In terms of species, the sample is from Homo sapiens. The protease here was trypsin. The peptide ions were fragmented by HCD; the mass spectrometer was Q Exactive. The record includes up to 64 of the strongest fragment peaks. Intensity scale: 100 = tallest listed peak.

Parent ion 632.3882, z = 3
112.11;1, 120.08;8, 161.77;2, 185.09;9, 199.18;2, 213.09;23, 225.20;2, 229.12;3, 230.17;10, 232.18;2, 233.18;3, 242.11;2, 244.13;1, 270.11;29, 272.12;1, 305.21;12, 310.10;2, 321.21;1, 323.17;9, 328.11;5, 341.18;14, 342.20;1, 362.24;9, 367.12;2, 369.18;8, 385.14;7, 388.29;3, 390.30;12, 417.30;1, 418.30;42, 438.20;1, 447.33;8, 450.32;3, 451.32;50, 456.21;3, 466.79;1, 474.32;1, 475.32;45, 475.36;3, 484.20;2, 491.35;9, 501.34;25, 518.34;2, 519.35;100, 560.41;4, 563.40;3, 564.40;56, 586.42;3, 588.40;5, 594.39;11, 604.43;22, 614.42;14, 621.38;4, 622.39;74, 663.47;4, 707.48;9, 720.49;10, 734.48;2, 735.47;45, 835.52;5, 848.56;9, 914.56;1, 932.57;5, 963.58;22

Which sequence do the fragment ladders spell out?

In neutral form, the 3+ precursor at m/z 632.3882 has a mass of 1894.143 Da.

y series, read from the C-terminus, beginning at water plus a proton (19.018):
y1 451.32: +432.30 = K(+304.21)
y2 564.40: +113.08 = L/I
y3 663.47: +99.07 = V
y4 720.49: +57.02 = G
y5 835.52: +115.03 = perhaps D
y6 932.57: +97.05 = P
From the final y ion to the full peptide (MH+): 962.58 = residues not identified by this step

b ladder as read from the N-terminus, with a proton (1.007) as the base:
b1 362.24: +361.23 = G with the terminal +304.21
b2 475.32: +113.08 = L/I
b3 622.39: +147.07 = F
b4 735.47: +113.08 = L/I
b5 848.56: +113.09 = L/I
b6 963.58: +115.02 = D

From these steps alone: [TMTpro]-GLFLLDP{115.03}GVLK[TMTpro]. L = Leu or Ile.

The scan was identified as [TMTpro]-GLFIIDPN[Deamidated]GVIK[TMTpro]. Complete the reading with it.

Gap 115.03 -> N[Deamidated] (115.027)
Total: 1894.142 Da calculated, 1894.143 Da from the precursor.

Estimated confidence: 99%
Ion assignments:
451.32	y1 +K[TMTpro]
564.40	y2 +I
663.47	y3 +V
720.49	y4 +G
835.52	y5 +N[Deamidated]
932.57	y6 +P
466.79	y6²⁺
362.24	b1 +[TMTpro]-G
475.32	b2 +L
622.39	b3 +F
735.47	b4 +I
848.56	b5 +I
963.58	b6 +D
447.33	a2
594.39	a3
707.48	a4
185.09	DP-CO internal
213.09	DP internal
229.12	ID internal
270.11	PN[Deamidated]G internal
272.12	N[Deamidated]GV internal
328.11	DPN[Deamidated] internal
342.20	IID internal
369.18	PN[Deamidated]GV internal
385.14	DPN[Deamidated]G internal
120.08	imm. F
305.21	cleaved tag